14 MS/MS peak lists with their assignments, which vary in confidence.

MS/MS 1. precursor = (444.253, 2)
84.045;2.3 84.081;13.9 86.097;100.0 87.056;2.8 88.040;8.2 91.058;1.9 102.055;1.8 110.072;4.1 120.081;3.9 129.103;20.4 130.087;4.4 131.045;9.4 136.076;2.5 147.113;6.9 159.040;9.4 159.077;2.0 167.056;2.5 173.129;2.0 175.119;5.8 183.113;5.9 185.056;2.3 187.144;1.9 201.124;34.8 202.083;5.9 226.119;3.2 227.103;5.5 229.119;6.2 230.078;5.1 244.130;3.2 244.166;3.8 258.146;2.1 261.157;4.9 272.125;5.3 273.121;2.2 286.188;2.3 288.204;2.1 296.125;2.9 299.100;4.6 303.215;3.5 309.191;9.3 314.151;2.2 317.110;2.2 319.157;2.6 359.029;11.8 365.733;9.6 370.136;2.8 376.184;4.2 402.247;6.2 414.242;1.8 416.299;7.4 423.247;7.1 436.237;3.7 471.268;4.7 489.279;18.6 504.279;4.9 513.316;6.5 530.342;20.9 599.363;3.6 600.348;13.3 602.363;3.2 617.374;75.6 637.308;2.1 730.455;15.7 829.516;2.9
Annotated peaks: 147.113 = y1 +K; 261.157 = y2 +N; 376.184 = y3 +D; 489.279 = y4 +I; 617.374 = y5 +K; 309.191 = y5 2+; 730.455 = y6 +I; 365.733 = y6 2+; 129.103 = y1-H2O; 130.087 = y1-NH3; 244.130 = y2-NH3; 471.268 = y4-H2O; 599.363 = y5-H2O; 600.348 = y5-NH3; 201.124 = internal ID-CO; 202.083 = internal DN-CO; 229.119 = internal ID; 230.078 = internal DN; 84.081 = Imm-K-NH3; 86.097 = Imm-L/I; 87.056 = Imm-N; 88.040 = Imm-D
Proposed peptide: [Acetyl]-NIKIDNK with an M+1 precursor
Probability: 0.90
Not ruled out: none
Matched intensity: 67%

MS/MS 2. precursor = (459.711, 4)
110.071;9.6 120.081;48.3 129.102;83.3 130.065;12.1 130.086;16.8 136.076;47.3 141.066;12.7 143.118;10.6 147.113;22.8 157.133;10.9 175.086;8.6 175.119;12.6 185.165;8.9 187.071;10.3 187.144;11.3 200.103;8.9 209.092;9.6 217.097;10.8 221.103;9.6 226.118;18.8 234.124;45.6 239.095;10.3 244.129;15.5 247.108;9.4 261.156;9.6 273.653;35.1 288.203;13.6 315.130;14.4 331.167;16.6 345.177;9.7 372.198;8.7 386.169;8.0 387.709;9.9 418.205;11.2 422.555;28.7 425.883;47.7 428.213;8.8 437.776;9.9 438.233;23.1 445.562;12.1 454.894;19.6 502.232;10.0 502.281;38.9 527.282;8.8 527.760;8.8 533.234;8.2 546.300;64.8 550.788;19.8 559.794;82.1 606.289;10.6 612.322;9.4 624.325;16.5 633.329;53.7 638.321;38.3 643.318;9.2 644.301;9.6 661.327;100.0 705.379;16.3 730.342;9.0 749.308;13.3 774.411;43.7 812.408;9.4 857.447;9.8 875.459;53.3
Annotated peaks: none
Proposed peptide: no reliable match

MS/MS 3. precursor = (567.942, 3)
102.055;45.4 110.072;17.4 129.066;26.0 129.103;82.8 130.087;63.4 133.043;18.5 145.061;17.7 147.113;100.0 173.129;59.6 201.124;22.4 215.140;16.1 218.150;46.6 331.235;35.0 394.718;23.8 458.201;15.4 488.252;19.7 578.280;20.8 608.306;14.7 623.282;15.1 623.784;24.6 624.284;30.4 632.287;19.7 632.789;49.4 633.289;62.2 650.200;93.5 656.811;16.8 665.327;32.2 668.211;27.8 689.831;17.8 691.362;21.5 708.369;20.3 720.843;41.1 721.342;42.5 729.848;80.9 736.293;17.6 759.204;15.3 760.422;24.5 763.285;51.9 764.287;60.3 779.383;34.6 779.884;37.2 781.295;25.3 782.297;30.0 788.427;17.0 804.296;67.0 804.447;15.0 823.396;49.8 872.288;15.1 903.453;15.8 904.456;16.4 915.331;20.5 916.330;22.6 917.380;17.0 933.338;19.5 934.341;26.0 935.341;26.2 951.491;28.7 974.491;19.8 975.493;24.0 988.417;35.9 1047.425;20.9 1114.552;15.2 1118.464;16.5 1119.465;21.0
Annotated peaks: 147.113 = y1 +K; 708.369 = y5; 823.396 = y6 +D; 951.491 = y7 +K; 1114.552 = y8 +Y; 608.306 = y9 2+ +T; 665.327 = y10 2+ +N; 729.848 = y11 2+ +E; 779.383 = y12 2+ +V; 129.103 = y1-H2O; 130.087 = y1-NH3; 656.811 = y10-NH3 2+; 720.843 = y11-H2O 2+; 721.342 = y11-NH3 2+; 215.140 = a2; 102.055 = Imm-E; 779.884 = y12 2+ M+1
Proposed peptide: [Acetyl]-TVENTYKDEFERK with an M+1 precursor
Probability: 0.99
Not ruled out: none
Matched intensity: 35%

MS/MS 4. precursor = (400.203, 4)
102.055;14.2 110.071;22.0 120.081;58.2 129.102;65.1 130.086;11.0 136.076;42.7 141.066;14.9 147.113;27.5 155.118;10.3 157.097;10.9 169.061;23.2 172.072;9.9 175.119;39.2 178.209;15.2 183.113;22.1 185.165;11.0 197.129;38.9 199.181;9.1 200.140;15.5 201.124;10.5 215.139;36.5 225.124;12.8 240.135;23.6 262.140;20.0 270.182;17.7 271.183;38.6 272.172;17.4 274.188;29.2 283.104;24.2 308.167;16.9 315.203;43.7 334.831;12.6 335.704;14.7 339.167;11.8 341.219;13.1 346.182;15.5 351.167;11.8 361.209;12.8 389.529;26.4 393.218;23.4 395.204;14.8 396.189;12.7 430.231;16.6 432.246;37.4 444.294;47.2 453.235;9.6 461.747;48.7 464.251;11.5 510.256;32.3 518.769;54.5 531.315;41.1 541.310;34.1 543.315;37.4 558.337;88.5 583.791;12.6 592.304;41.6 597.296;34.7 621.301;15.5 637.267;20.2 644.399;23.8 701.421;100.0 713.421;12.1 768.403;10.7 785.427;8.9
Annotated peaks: 175.119 = y1 +R; 272.172 = y2 +P; 271.183 = y4 2+ +LR; 335.704 = y5 2+ +E; 785.427 = y6 +D; 393.218 = y6 2+; 461.747 = y7 2+ +H; 308.167 = y7 3+; 518.769 = y8 2+ +N; 346.182 = y8 3+; 592.304 = y9 2+ +F; 395.204 = y9 3+; 768.403 = y6-NH3; 453.235 = y7-NH3 2+; 510.256 = y8-NH3 2+; 583.791 = y9-NH3 2+; 169.061 = b2-H2O; 283.104 = b3-H2O; 396.189 = b4-H2O; 102.055 = a1; 110.071 = Imm-H; 120.081 = Imm-F
Proposed peptide: EGNIFNHDELRPR with an M+1 precursor
Probability: 0.90
Not ruled out: none
Matched intensity: 33%

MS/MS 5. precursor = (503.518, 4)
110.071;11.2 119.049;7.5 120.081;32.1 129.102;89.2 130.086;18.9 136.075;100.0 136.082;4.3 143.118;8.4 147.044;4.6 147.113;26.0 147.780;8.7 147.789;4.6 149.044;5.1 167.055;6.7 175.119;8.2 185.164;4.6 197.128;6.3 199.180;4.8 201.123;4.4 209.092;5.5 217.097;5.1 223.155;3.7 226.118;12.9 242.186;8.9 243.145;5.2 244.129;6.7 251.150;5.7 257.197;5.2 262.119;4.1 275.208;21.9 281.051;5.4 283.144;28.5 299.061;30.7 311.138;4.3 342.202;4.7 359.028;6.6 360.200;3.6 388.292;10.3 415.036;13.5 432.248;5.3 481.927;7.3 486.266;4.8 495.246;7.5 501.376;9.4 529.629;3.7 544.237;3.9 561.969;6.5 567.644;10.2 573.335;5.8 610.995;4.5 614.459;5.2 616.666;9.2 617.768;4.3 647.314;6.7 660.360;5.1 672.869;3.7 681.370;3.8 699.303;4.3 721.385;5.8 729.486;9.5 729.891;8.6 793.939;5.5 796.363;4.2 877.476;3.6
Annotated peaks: none
Proposed peptide: unidentified

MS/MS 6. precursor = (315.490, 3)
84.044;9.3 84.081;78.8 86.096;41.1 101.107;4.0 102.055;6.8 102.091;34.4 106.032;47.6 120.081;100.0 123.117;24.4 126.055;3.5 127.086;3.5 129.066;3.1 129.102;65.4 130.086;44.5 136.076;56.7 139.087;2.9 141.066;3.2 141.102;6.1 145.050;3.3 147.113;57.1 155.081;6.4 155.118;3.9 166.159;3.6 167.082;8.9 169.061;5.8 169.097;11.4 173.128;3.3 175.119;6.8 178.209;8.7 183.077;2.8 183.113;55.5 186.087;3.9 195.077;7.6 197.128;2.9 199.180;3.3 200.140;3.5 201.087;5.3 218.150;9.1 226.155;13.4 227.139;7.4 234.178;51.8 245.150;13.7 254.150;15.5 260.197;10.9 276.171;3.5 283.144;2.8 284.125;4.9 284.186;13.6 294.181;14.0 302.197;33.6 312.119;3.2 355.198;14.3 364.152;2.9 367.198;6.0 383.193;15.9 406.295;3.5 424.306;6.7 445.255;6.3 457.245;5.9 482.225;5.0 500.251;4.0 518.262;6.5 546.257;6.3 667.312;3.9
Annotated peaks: 147.113 = y1 +K; 260.197 = y2 +L; 518.262 = b4; 129.102 = y1-H2O; 130.086 = y1-NH3; 500.251 = b4-H2O; 101.107 = a1; 84.044 = Imm-E-H2O; 84.081 = Imm-K-NH3; 86.096 = Imm-L/I; 102.055 = Imm-E
Proposed peptide: KM[Oxidation]ELS[Phospho]LK
Probability: 0.95
Not ruled out: none
Matched intensity: 32%

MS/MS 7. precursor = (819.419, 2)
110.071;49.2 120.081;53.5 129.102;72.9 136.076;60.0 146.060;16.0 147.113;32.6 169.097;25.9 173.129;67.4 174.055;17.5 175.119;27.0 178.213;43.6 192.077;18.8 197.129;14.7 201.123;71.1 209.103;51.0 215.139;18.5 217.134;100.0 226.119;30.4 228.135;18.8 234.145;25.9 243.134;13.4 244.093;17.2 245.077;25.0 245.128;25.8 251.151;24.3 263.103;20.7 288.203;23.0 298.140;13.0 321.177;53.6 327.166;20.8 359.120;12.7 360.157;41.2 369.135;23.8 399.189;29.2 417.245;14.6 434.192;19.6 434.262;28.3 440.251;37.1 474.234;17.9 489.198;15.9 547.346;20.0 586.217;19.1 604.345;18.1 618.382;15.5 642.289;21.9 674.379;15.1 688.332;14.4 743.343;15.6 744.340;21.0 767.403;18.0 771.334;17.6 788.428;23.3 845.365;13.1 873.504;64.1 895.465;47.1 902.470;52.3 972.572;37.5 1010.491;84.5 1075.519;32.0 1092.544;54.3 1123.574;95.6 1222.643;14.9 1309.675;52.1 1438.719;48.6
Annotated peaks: none
Proposed peptide: not identified

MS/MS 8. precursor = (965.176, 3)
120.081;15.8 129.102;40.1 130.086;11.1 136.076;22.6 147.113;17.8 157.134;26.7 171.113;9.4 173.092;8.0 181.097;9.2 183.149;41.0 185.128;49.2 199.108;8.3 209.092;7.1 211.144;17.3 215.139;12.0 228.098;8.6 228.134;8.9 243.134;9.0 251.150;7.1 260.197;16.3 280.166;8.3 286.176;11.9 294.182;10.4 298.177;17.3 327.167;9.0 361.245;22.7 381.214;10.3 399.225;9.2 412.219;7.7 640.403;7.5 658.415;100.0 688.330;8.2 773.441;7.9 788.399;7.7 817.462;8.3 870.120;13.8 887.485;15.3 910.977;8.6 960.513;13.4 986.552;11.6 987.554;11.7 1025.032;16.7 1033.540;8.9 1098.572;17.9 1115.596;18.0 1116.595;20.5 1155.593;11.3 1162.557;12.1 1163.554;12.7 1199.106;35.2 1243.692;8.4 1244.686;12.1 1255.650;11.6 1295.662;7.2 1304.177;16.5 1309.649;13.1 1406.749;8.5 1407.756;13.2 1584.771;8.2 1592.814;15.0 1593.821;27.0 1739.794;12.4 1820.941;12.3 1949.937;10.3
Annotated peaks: none
Proposed peptide: unassigned

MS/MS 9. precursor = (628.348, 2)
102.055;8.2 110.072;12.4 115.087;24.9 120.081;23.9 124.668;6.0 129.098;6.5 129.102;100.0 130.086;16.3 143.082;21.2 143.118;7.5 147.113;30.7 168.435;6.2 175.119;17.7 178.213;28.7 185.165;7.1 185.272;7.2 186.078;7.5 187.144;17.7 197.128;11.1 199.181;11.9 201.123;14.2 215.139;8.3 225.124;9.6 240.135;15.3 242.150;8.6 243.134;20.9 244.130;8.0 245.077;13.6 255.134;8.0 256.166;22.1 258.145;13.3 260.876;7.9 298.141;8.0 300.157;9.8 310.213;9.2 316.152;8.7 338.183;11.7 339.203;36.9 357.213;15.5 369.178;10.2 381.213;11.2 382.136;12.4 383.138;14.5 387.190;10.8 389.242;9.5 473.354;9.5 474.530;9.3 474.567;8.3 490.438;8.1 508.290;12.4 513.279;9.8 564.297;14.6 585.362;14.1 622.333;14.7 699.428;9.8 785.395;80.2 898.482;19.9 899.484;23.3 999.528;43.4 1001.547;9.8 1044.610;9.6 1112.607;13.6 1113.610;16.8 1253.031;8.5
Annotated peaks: 175.119 = y1 +R; 338.183 = y2 +Y; 508.290 = y4 +AV; 622.333 = y5 +N; 785.395 = y6 +Y; 898.482 = y7 +I; 999.528 = y8 +T; 1112.607 = y9 +I; 899.484 = b8-NH3; 1113.610 = y9 M+1
Proposed peptide: [Acetyl]-VITIYNAVYR with an M+2 precursor
Probability: 0.90
Not ruled out: none
Matched intensity: 25%

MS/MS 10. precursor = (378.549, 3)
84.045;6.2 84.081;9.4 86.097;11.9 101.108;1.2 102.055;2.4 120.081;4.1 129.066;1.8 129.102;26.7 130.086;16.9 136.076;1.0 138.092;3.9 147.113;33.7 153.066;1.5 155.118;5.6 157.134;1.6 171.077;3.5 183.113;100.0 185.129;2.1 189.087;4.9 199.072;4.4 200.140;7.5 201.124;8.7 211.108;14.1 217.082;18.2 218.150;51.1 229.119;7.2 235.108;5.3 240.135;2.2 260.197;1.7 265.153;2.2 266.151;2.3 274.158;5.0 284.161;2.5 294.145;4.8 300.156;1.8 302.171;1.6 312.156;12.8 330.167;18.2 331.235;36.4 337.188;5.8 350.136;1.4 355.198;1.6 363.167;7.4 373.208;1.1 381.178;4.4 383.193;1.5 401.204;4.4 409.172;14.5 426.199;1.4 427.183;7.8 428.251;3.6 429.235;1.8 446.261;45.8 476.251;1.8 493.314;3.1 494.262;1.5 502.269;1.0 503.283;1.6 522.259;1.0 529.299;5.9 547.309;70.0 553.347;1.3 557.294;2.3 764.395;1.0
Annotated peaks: 147.113 = y1 +K; 218.150 = y2 +A; 331.235 = y3 +I; 446.261 = y4 +N[Deamidated]; 129.102 = y1-H2O; 130.086 = y1-NH3; 200.140 = y2-H2O; 201.124 = y2-NH3; 428.251 = y4-H2O; 429.235 = y4-NH3; 557.294 = b4-H2O; 101.108 = a1; 300.156 = internal N[Deamidated]IA; 84.081 = Imm-K-NH3; 86.097 = Imm-L/I
Proposed peptide: KWM[Oxidation]ILN[Deamidated]IAK
Probability: 0.75
Not ruled out: KW[Oxidation]MILN[Deamidated]IAK [0.25]
The peaks do not settle the modification site.

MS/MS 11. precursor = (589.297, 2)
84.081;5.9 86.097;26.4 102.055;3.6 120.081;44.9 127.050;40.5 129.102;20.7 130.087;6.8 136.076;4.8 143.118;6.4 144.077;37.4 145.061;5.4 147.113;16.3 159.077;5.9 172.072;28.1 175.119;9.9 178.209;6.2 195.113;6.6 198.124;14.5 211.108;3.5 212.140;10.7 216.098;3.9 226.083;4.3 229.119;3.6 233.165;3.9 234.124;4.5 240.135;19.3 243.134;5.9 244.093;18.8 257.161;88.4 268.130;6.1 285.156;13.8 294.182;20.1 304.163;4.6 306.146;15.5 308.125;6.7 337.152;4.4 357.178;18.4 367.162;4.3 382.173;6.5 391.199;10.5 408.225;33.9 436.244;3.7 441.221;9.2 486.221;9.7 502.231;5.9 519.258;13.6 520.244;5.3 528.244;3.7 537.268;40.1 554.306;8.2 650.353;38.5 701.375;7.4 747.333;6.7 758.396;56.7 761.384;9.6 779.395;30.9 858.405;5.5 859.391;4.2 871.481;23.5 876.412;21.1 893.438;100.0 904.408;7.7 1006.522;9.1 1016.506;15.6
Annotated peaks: 294.182 = y2 +KF; 408.225 = y3 +N; 537.268 = y4 +E; 893.438 = y7 +QLN[Deamidated]; 1006.522 = y8 +L; 391.199 = y3-NH3; 519.258 = y4-H2O; 520.244 = y4-NH3; 876.412 = y7-NH3; 357.178 = internal QLN[Deamidated]; 486.221 = internal QLN[Deamidated]E; 84.081 = Imm-K-NH3; 86.097 = Imm-L/I; 102.055 = Imm-E; 120.081 = Imm-F
Proposed peptide: [Acetyl]-ELQLN[Deamidated]ENKF
Probability: 0.80
Not ruled out: [Acetyl]-ELQN[Deamidated]LENKF [0.10]
The peaks leave doubt about the order of one residue pair.

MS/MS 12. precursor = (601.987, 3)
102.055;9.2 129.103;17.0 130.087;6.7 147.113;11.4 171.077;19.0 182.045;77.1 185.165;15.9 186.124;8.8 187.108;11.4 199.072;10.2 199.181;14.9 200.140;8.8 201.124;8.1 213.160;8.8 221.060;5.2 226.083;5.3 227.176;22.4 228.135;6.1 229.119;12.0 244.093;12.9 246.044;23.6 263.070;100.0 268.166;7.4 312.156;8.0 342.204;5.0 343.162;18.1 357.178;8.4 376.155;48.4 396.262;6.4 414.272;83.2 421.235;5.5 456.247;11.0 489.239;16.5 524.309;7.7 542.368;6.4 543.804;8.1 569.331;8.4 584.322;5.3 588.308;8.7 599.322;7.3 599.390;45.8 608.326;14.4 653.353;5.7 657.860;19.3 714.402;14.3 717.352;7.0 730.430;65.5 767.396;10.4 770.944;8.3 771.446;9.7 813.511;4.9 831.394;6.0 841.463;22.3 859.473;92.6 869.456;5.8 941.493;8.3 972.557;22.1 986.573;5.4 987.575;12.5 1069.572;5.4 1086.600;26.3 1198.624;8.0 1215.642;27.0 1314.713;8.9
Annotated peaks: 147.113 = y1 +K; 414.272 = y4 +PGL; 542.368 = y5 +K; 599.390 = y6 +G; 730.430 = y7 +M; 859.473 = y8 +E; 972.557 = y9 +I; 1086.600 = y10 +N; 543.804 = y10 2+; 1215.642 = y11 +E; 608.326 = y11 2+; 1314.713 = y12 +V; 657.860 = y12 2+; 714.402 = y13 2+ +L; 770.944 = y14 2+ +L; 263.070 = b2 +DM[Oxidation]; 376.155 = b3 +L; 489.239 = b4 +L; 588.308 = b5 +V; 717.352 = b6 +E; 831.394 = b7 +N; 129.103 = y1-H2O; 130.087 = y1-NH3; 396.262 = y4-H2O; 841.463 = y8-H2O; 421.235 = y8-H2O 2+; 1069.572 = y10-NH3; 1198.624 = y11-NH3; 599.322 = y11-H2O 2+; 199.072 = b2-CH4SO; 312.156 = b3-CH4SO; 524.309 = b5-CH4SO; 653.353 = b6-CH4SO; 767.396 = b7-CH4SO; 185.165 = internal LV-CO; 186.124 = internal GK; 199.181 = internal LL-CO; 200.140 = internal NI-CO; 201.124 = internal VE-CO; 213.160 = internal LV; 226.083 = internal EN-H2O; 227.176 = internal LL; 228.135 = internal NI; 229.119 = internal VE; 244.093 = internal EN; 268.166 = internal PGL; 342.204 = internal LVE; 343.162 = internal VEN; 357.178 = internal ENI; 456.247 = internal LVEN; 102.055 = Imm-E; 771.446 = y14 2+ M+1
Proposed peptide: DM[Oxidation]LLVENIEMGKPGLK with an M+1 precursor
Probability: 0.99
Not ruled out: none
Matched intensity: 84%

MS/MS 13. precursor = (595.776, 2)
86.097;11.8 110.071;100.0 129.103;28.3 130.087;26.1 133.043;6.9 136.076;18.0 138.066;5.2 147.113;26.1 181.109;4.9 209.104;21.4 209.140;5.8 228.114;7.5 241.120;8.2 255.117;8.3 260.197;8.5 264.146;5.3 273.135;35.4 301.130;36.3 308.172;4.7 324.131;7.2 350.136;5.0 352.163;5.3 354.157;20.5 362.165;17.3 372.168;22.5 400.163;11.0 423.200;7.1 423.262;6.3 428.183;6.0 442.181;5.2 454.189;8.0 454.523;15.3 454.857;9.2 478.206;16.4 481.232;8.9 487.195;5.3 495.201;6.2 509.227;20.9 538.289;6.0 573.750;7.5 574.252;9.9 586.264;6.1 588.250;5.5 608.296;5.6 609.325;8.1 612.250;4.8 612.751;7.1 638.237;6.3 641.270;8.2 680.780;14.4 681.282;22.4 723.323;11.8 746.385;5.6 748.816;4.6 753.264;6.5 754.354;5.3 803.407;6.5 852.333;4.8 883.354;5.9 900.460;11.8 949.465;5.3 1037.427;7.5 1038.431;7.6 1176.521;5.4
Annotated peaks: none
Proposed peptide: none found

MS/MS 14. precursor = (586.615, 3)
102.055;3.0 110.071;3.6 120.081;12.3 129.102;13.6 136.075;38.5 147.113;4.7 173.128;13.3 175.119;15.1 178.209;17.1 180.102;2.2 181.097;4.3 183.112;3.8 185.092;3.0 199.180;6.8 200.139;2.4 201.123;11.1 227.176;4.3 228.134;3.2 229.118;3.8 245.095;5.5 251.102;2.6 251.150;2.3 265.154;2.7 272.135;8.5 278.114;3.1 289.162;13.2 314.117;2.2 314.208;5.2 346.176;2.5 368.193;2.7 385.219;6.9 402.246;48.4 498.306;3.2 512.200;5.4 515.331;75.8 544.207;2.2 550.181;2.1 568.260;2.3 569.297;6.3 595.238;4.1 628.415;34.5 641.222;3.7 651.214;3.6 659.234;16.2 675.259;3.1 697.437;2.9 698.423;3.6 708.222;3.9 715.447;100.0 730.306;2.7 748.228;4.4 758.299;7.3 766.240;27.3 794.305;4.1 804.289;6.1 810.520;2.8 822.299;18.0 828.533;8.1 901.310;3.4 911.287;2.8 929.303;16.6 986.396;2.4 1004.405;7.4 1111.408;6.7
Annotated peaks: none
Proposed peptide: no peptide assigned

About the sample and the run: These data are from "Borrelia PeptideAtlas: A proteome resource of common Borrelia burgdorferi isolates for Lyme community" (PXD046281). In terms of species, the sample is from Borreliella burgdorferi. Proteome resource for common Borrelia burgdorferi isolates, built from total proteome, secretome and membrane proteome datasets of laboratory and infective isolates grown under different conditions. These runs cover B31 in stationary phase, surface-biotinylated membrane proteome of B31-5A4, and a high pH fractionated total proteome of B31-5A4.